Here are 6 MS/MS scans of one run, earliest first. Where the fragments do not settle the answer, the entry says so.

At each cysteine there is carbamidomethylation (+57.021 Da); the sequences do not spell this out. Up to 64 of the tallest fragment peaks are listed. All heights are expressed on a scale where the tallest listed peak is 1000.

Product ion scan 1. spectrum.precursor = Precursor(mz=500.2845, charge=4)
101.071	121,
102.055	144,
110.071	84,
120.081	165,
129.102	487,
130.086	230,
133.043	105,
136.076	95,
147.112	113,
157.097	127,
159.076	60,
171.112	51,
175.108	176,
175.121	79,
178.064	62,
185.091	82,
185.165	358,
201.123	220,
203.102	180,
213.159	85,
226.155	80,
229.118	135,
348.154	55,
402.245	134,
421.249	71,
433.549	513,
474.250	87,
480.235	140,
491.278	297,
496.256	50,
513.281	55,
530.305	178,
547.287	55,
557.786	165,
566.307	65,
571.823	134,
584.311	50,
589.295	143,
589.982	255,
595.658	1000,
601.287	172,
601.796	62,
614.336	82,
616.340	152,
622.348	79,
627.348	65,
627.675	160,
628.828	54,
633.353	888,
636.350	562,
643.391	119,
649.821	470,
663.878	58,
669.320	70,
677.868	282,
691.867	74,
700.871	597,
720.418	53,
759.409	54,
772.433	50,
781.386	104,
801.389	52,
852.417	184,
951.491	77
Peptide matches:
1. VLQRFNQRSPQLQNLR with an M+1 precursor - likely
Ion assignments:
101.071	121 "imm(Q)",
102.055	144 "n/a",
110.071	84 "n/a",
120.081	165 "imm(F)",
129.102	487 "n/a",
130.086	230 "n/a",
133.043	105 "n/a",
136.076	95 "n/a",
147.112	113 "n/a",
157.097	127 "n/a",
159.076	60 "n/a",
171.112	51 "n/a",
175.108	176 "n/a",
175.121	79 "y1",
178.064	62 "n/a",
185.091	82 "n/a",
185.165	358 "a2",
201.123	220 "n/a",
203.102	180 "n/a",
213.159	85 "b2",
226.155	80 "n/a",
229.118	135 "n/a",
348.154	55 "n/a",
402.245	134 "y3",
421.249	71 "n/a",
433.549	513 "n/a",
474.250	87 "n/a",
480.235	140 "n/a",
491.278	297 "n/a",
496.256	50 "n/a",
513.281	55 "y4-17",
530.305	178 "y4",
547.287	55 "n/a",
557.786	165 "n/a",
566.307	65 "n/a",
571.823	134 "n/a",
584.311	50 "n/a",
589.295	143 "n/a",
589.982	255 "n/a",
595.658	1000 "y14^3",
601.287	172 "n/a",
601.796	62 "n/a",
614.336	82 "n/a",
616.340	152 "n/a",
622.348	79 "n/a",
627.348	65 "n/a",
627.675	160 "n/a",
628.828	54 "n/a",
633.353	888 "y15^3",
636.350	562 "n/a",
643.391	119 "y5",
649.821	470 "n/a",
663.878	58 "n/a",
669.320	70 "n/a",
677.868	282 "b11^2",
691.867	74 "n/a",
700.871	597 "n/a",
720.418	53 "n/a",
759.409	54 "n/a",
772.433	50 "n/a",
781.386	104 "n/a",
801.389	52 "n/a",
852.417	184 "n/a",
951.491	77 "n/a"

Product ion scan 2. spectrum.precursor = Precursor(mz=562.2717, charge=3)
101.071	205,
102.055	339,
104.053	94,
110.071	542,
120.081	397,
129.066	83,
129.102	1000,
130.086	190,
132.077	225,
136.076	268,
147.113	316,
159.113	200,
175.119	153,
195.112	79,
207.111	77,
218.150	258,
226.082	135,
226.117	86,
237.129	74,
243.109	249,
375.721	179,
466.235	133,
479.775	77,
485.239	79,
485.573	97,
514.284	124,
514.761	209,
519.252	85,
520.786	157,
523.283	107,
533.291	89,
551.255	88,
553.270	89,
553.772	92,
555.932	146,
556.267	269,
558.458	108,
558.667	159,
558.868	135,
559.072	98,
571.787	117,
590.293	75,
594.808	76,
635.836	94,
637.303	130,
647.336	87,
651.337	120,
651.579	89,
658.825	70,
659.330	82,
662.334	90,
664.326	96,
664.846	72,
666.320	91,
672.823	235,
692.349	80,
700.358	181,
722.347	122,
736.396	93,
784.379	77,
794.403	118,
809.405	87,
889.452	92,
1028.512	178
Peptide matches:
1. ETHELGAHFESLADK with an M+1 precursor - probable
Modifications: none
Order not fixed by the main ion series: E1-T2, E4-H8, S11-D14
Ion assignments:
101.071	205 "n/a",
102.055	339 "a1",
104.053	94 "n/a",
110.071	542 "imm(H)",
120.081	397 "imm(F)",
129.066	83 "n/a",
129.102	1000 "y1-18",
130.086	190 "y1-17",
132.077	225 "n/a",
136.076	268 "n/a",
147.113	316 "y1",
159.113	200 "n/a",
175.119	153 "n/a",
195.112	79 "n/a",
207.111	77 "n/a",
218.150	258 "n/a",
226.082	135 "n/a",
226.117	86 "n/a",
237.129	74 "n/a",
243.109	249 "n/a",
375.721	179 "n/a",
466.235	133 "n/a",
479.775	77 "n/a",
485.239	79 "y13^3",
485.573	97 "y13^3 M+1",
514.284	124 "n/a",
514.761	209 "n/a",
519.252	85 "n/a",
520.786	157 "n/a",
523.283	107 "n/a",
533.291	89 "y5",
551.255	88 "n/a",
553.270	89 "n/a",
553.772	92 "n/a",
555.932	146 "parent-18^3",
556.267	269 "parent-17^3",
558.458	108 "n/a",
558.667	159 "n/a",
558.868	135 "n/a",
559.072	98 "n/a",
571.787	117 "n/a",
590.293	75 "n/a",
594.808	76 "n/a",
635.836	94 "n/a",
637.303	130 "n/a",
647.336	87 "n/a",
651.337	120 "n/a",
651.579	89 "n/a",
658.825	70 "y12^2",
659.330	82 "y12^2 M+1",
662.334	90 "y6",
664.326	96 "n/a",
664.846	72 "n/a",
666.320	91 "n/a",
672.823	235 "n/a",
692.349	80 "n/a",
700.358	181 "n/a",
722.347	122 "n/a",
736.396	93 "n/a",
784.379	77 "n/a",
794.403	118 "n/a",
809.405	87 "y7",
889.452	92 "n/a",
1028.512	178 "n/a"

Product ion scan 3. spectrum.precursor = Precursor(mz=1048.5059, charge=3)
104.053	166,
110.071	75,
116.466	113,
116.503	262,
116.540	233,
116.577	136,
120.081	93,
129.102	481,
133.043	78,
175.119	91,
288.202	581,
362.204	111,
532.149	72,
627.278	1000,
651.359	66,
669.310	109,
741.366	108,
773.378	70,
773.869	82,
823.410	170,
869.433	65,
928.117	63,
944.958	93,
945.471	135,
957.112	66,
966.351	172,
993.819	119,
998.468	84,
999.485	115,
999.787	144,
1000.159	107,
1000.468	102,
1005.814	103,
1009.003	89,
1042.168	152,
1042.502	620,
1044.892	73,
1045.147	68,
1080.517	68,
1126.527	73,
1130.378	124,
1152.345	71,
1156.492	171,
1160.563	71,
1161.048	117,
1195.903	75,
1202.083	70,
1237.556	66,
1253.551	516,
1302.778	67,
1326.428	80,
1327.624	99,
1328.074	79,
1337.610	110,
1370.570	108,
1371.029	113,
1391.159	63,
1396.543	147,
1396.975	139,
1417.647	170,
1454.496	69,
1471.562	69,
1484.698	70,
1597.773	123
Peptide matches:
1. RFYLAGN[Deamidated]QEQEFLKYQQEQGGHQSQK with an M+1 precursor - probable
Modifications: deamidation on N7
Order not fixed by the main ion series: R1-A5, G6-N7, Q8-E9, Q10-E11, G20-Q23, S24-K26
Ion assignments:
104.053	166 "n/a",
110.071	75 "imm(H)",
116.466	113 "n/a",
116.503	262 "n/a",
116.540	233 "n/a",
116.577	136 "n/a",
120.081	93 "imm(F)",
129.102	481 "y1-18",
133.043	78 "n/a",
175.119	91 "n/a",
288.202	581 "n/a",
362.204	111 "y3",
532.149	72 "n/a",
627.278	1000 "n/a",
651.359	66 "b5",
669.310	109 "b11^2",
741.366	108 "y7",
773.378	70 "y13^2",
773.869	82 "n/a",
823.410	170 "b7",
869.433	65 "y8",
928.117	63 "n/a",
944.958	93 "b15^2",
945.471	135 "n/a",
957.112	66 "n/a",
966.351	172 "n/a",
993.819	119 "n/a",
998.468	84 "y9",
999.485	115 "n/a",
999.787	144 "n/a",
1000.159	107 "n/a",
1000.468	102 "n/a",
1005.814	103 "n/a",
1009.003	89 "b16^2",
1042.168	152 "parent-18^3",
1042.502	620 "parent-17^3",
1044.892	73 "n/a",
1045.147	68 "n/a",
1080.517	68 "b9",
1126.527	73 "y10",
1130.378	124 "n/a",
1152.345	71 "n/a",
1156.492	171 "n/a",
1160.563	71 "y19^2",
1161.048	117 "n/a",
1195.903	75 "n/a",
1202.083	70 "n/a",
1237.556	66 "y11-17",
1253.551	516 "n/a",
1302.778	67 "n/a",
1326.428	80 "n/a",
1327.624	99 "n/a",
1328.074	79 "n/a",
1337.610	110 "b11",
1370.570	108 "n/a",
1371.029	113 "n/a",
1391.159	63 "b23^2",
1396.543	147 "n/a",
1396.975	139 "n/a",
1417.647	170 "y12",
1454.496	69 "n/a",
1471.562	69 "n/a",
1484.698	70 "b12",
1597.773	123 "b13"

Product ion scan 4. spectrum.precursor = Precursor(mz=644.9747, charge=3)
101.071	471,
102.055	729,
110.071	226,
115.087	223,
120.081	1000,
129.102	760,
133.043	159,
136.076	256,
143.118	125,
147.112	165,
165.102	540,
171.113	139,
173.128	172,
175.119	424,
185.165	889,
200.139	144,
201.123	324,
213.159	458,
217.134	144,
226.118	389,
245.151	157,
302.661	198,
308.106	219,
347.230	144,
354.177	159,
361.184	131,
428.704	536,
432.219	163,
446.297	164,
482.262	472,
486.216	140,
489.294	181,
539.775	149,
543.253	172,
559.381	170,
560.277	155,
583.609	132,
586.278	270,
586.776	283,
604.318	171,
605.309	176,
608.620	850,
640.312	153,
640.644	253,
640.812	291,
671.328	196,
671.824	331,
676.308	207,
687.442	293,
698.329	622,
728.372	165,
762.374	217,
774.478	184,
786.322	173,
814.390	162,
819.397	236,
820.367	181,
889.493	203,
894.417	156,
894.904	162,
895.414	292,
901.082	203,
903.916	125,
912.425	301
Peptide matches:
1. N[Deamidated]LQGENEEEDSGAIVTVK - possible
2. NLQGEN[Deamidated]EEEDSGAIVTVK - unlikely
3. NLQ[Deamidated]GENEEEDSGAIVTVK - unlikely
Positional isomers that this scan does not fully resolve.
Ion assignments for the leading candidate:
101.071	471 "imm(Q)",
102.055	729 "imm(E)",
110.071	226 "n/a",
115.087	223 "n/a",
120.081	1000 "n/a",
129.102	760 "y1-18",
133.043	159 "n/a",
136.076	256 "n/a",
143.118	125 "n/a",
147.112	165 "y1",
165.102	540 "n/a",
171.113	139 "n/a",
173.128	172 "n/a",
175.119	424 "n/a",
185.165	889 "n/a",
200.139	144 "n/a",
201.123	324 "a2",
213.159	458 "n/a",
217.134	144 "n/a",
226.118	389 "n/a",
245.151	157 "n/a",
302.661	198 "n/a",
308.106	219 "n/a",
347.230	144 "y3",
354.177	159 "n/a",
361.184	131 "n/a",
428.704	536 "n/a",
432.219	163 "n/a",
446.297	164 "y4",
482.262	472 "n/a",
486.216	140 "n/a",
489.294	181 "n/a",
539.775	149 "n/a",
543.253	172 "n/a",
559.381	170 "y5",
560.277	155 "n/a",
583.609	132 "n/a",
586.278	270 "n/a",
586.776	283 "n/a",
604.318	171 "n/a",
605.309	176 "n/a",
608.620	850 "n/a",
640.312	153 "n/a",
640.644	253 "n/a",
640.812	291 "n/a",
671.328	196 "n/a",
671.824	331 "n/a",
676.308	207 "n/a",
687.442	293 "y7",
698.329	622 "n/a",
728.372	165 "n/a",
762.374	217 "n/a",
774.478	184 "y8",
786.322	173 "b7",
814.390	162 "n/a",
819.397	236 "n/a",
820.367	181 "n/a",
889.493	203 "y9",
894.417	156 "n/a",
894.904	162 "n/a",
895.414	292 "n/a",
901.082	203 "n/a",
903.916	125 "n/a",
912.425	301 "n/a"

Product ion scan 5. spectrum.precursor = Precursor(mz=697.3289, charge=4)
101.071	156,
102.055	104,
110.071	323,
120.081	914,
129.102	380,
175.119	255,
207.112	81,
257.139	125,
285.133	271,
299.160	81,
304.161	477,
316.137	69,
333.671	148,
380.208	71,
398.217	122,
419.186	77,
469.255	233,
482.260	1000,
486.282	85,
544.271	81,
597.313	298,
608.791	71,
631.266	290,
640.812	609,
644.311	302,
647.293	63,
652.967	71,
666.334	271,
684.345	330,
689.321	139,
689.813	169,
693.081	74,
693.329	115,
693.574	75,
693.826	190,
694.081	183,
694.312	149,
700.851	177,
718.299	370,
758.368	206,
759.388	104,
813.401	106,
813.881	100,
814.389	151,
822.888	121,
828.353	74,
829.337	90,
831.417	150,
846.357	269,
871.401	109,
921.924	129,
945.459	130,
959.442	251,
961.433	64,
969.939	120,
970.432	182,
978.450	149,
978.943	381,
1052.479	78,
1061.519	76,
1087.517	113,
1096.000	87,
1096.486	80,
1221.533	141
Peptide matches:
1. HFLAQSFNT[Dehydrated]NEDIAEKLQSPDDER - possible
2. HFLAQSFNTNE[Dehydrated]DIAEKLQSPDDER - unlikely
Positional isomers that this scan does not fully resolve.
Ion assignments for the leading candidate:
101.071	156 "imm(Q)",
102.055	104 "imm(E)",
110.071	323 "imm(H)",
120.081	914 "imm(F)",
129.102	380 "n/a",
175.119	255 "y1",
207.112	81 "n/a",
257.139	125 "a2",
285.133	271 "b2",
299.160	81 "b5^2",
304.161	477 "y2",
316.137	69 "y5^2",
333.671	148 "b6-18^2",
380.208	71 "b3-18",
398.217	122 "b3",
419.186	77 "y3",
469.255	233 "b4",
482.260	1000 "n/a",
486.282	85 "n/a",
544.271	81 "y9^2",
597.313	298 "b5",
608.791	71 "y10^2",
631.266	290 "y5",
640.812	609 "n/a",
644.311	302 "y11^2",
647.293	63 "n/a",
652.967	71 "n/a",
666.334	271 "b6-18",
684.345	330 "b6",
689.321	139 "n/a",
689.813	169 "n/a",
693.081	74 "n/a",
693.329	115 "n/a",
693.574	75 "n/a",
693.826	190 "n/a",
694.081	183 "n/a",
694.312	149 "n/a",
700.851	177 "y12^2",
718.299	370 "y6",
758.368	206 "y13^2",
759.388	104 "n/a",
813.401	106 "b7-18",
813.881	100 "y14-18^2",
814.389	151 "b7-17",
822.888	121 "y14^2",
828.353	74 "y7-18",
829.337	90 "y7-17",
831.417	150 "b7",
846.357	269 "y7",
871.401	109 "b23^3",
921.924	129 "n/a",
945.459	130 "b8",
959.442	251 "y8",
961.433	64 "n/a",
969.939	120 "y17-17^2",
970.432	182 "y17-17^2 M+1",
978.450	149 "y17^2",
978.943	381 "n/a",
1052.479	78 "n/a",
1061.519	76 "n/a",
1087.517	113 "n/a",
1096.000	87 "n/a",
1096.486	80 "n/a",
1221.533	141 "n/a"

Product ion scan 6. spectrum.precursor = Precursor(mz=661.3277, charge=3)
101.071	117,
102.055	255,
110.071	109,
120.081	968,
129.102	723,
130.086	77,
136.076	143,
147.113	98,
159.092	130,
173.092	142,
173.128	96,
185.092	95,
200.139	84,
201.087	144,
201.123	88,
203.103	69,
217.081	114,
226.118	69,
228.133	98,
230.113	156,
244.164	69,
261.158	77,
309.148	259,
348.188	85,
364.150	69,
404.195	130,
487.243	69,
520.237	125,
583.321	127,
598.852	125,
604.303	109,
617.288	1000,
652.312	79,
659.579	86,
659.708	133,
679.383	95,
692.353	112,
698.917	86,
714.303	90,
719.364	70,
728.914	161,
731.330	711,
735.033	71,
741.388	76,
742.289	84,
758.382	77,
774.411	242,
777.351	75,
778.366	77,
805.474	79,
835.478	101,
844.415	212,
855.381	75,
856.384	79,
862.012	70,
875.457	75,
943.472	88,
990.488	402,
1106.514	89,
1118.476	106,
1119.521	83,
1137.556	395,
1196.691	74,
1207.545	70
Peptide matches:
1. AKGEAFGITDFINPGDSNK with an M+1 precursor - confident
Modifications: none
Order not fixed by the main ion series: A1-K2, G3-F6, G7-I8, G15-D16
Ion assignments:
101.071	117 "n/a",
102.055	255 "imm(E)",
110.071	109 "n/a",
120.081	968 "b3-18^2",
129.102	723 "y1-18",
130.086	77 "y1-17",
136.076	143 "n/a",
147.113	98 "y1",
159.092	130 "n/a",
173.092	142 "int. EA-28",
173.128	96 "n/a",
185.092	95 "b4-17^2",
200.139	84 "b2",
201.087	144 "int. EA",
201.123	88 "n/a",
203.103	69 "n/a",
217.081	114 "int. TD",
226.118	69 "n/a",
228.133	98 "int. IN",
230.113	156 "n/a",
244.164	69 "n/a",
261.158	77 "y2",
309.148	259 "y6^2",
348.188	85 "y3",
364.150	69 "int. TDF",
404.195	130 "n/a",
487.243	69 "n/a",
520.237	125 "y5",
583.321	127 "n/a",
598.852	125 "n/a",
604.303	109 "b6",
617.288	1000 "y6",
652.312	79 "y12-17^2",
659.579	86 "n/a",
659.708	133 "n/a",
679.383	95 "n/a",
692.353	112 "n/a",
698.917	86 "n/a",
714.303	90 "y7-17",
719.364	70 "n/a",
728.914	161 "n/a",
731.330	711 "y7",
735.033	71 "n/a",
741.388	76 "n/a",
742.289	84 "n/a",
758.382	77 "n/a",
774.411	242 "b8",
777.351	75 "n/a",
778.366	77 "n/a",
805.474	79 "n/a",
835.478	101 "n/a",
844.415	212 "y8",
855.381	75 "n/a",
856.384	79 "n/a",
862.012	70 "n/a",
875.457	75 "b9",
943.472	88 "n/a",
990.488	402 "b10",
1106.514	89 "y10",
1118.476	106 "n/a",
1119.521	83 "n/a",
1137.556	395 "b11",
1196.691	74 "n/a",
1207.545	70 "y11"

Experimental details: Recorded for this sample: material: tempeh; extract: SDS lysate, S-Trap tryptic peptides. The proteins underwent trypsin digestion. The mass spectrometer used was Orbitrap Exploris 480, with HCD as the fragmentation method.